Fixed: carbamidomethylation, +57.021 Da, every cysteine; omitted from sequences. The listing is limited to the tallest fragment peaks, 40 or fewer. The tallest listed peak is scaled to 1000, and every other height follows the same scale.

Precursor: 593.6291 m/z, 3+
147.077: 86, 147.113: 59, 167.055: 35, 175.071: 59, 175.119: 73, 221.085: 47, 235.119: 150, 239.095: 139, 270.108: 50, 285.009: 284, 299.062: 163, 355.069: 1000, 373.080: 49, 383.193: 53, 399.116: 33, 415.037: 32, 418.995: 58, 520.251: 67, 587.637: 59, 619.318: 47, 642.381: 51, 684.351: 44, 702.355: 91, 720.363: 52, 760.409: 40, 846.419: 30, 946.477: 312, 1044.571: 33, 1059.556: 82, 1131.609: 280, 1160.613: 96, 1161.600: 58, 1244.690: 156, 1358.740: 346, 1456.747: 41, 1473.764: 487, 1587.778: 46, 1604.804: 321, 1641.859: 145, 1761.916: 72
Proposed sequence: SSMDNLSEQIETLRR (confidence 0.99)
PTMs: none; Chemical formula: C71H123N23O28S; Precursor error: +1.5 ppm; Bond coverage: 8 of 14; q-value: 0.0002; Protein's organism: Caenorhabditis elegans; Stretches of unproven order: E8-R14
Ion assignments:
147.077: 86 = a2, 147.113: 59 = none, 167.055: 35 = none, 175.071: 59 = b2, 175.119: 73 = y1, 221.085: 47 = none, 235.119: 150 = none, 239.095: 139 = none, 270.108: 50 = none, 285.009: 284 = none, 299.062: 163 = none, 355.069: 1000 = none, 373.080: 49 = none, 383.193: 53 = none, 399.116: 33 = none, 415.037: 32 = none, 418.995: 58 = none, 520.251: 67 = none, 587.637: 59 = none, 619.318: 47 = none, 642.381: 51 = none, 684.351: 44 = none, 702.355: 91 = none, 720.363: 52 = none, 760.409: 40 = none, 846.419: 30 = y14++, 946.477: 312 = none, 1044.571: 33 = y8, 1059.556: 82 = none, 1131.609: 280 = y9, 1160.613: 96 = none, 1161.600: 58 = none, 1244.690: 156 = y10, 1358.740: 346 = y11, 1456.747: 41 = y12-NH3, 1473.764: 487 = y12, 1587.778: 46 = y13-NH3, 1604.804: 321 = y13, 1641.859: 145 = none, 1761.916: 72 = none

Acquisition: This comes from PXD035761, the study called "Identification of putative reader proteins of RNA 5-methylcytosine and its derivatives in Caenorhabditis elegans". The sample derives from Caenorhabditis elegans. Recorded for this sample: material: whole worm lysate, RNA bait pulldown; time: gravid adult; medium: NGM plates with E. coli HB101. Enzyme used for proteolysis: trypsin. Source instrument: Q Exactive. Charge deconvolution was applied to those fragments whose charge was readable.